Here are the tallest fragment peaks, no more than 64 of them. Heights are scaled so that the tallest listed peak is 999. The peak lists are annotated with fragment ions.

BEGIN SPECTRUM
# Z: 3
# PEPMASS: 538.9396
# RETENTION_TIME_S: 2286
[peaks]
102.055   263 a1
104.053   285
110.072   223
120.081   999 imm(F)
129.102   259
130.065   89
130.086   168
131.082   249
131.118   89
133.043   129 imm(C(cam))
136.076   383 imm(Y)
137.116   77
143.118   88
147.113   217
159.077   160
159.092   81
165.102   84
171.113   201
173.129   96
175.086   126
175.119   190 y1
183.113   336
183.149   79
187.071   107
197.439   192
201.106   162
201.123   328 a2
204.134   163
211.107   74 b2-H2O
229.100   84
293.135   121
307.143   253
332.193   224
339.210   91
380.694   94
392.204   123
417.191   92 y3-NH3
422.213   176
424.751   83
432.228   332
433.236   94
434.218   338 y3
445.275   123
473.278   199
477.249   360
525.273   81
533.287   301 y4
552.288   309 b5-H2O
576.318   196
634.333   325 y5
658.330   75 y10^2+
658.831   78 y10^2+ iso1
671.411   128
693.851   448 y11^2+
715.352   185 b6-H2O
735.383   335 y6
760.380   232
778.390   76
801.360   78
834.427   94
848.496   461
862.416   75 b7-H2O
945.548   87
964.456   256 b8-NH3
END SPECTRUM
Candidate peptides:
1. EVANRYFTTVC(+57.02)VR | very strong
Bonds covered: 7 of 12
Observed mass: 1613.797 Da

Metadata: Sample organism: Homo sapiens. Enzyme: trypsin. Fragmented by HCD.